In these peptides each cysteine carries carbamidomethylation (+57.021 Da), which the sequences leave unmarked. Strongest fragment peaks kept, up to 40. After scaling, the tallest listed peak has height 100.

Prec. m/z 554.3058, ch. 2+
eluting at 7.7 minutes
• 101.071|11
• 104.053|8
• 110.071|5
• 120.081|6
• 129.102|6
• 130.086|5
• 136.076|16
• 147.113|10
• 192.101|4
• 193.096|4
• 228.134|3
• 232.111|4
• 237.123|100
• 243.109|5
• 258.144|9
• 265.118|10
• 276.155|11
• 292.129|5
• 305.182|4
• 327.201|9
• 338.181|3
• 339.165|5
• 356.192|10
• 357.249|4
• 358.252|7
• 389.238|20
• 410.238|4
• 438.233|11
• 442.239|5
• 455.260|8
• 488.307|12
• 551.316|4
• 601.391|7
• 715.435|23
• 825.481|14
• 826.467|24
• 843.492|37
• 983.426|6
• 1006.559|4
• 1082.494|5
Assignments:
101.071  imm(Q)
129.102  y(1)-H2O
130.086  y(1)-NH3
136.076  imm(Y)
147.113  y(1)
228.134  int. NL
237.123  a(2)
243.109  int. QN
258.144  y(2)-H2O
265.118  b(2)
276.155  y(2)
292.129  int. YQ
327.201  int. NLV
356.192  int. QNL
389.238  y(3)
455.260  int. QNLV
488.307  y(4)
601.391  y(5)
715.435  y(6)
825.481  y(7)-H2O
826.467  y(7)-NH3
843.492  y(7)
1006.559  y(8)
Putative IDs:
1. TYQNLVIEK (high)
Monoisotopic mass: 1106.5972 Da; Cleavages seen: 8 of 8; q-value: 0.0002

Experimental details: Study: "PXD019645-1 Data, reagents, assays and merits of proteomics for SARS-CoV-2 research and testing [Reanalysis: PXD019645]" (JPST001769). Enzyme: trypsin. The peptides were measured on Orbitrap Fusion Lumos.